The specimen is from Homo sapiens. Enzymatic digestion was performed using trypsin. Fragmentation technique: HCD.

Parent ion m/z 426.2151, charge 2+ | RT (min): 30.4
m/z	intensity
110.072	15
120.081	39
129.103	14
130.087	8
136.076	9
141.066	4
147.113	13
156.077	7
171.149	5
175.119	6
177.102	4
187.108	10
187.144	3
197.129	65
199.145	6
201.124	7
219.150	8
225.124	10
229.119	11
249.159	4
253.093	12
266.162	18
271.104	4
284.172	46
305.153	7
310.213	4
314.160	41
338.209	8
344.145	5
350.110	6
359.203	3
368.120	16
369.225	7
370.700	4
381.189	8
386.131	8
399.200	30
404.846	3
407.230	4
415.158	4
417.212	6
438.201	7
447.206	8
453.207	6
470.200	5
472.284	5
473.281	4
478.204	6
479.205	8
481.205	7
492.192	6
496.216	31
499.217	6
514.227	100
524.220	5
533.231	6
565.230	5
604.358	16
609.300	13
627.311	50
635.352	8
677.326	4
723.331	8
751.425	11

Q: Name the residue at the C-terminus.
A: It is lysine (K).

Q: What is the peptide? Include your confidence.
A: [-17.0265]-QLLDDHK
P(correct): 99%
Competing matches: none found

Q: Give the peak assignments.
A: H immonium at 110.072; y1-H2O+ at 129.103; y1-NH3+ at 130.087; y1+ at 147.113; a2+ at 197.129; int. LD-CO at 201.124; b2+ at 225.124; int. LD at 229.119; int. DH at 253.093; y2-H2O+ at 266.162; y2+ at 284.172; y5-H2O++ at 305.153; a3+ at 310.213; y5++ at 314.160; b3+ at 338.209; int. LDD at 344.145; int. DDH at 368.120; y6++ at 370.700; y3-H2O+ at 381.189; y3+ at 399.200; precursor-H2O++ at 417.212; int. LDDH at 481.205; y4-H2O+ at 496.216; y4+ at 514.227; y5-H2O+ at 609.300; y5+ at 627.311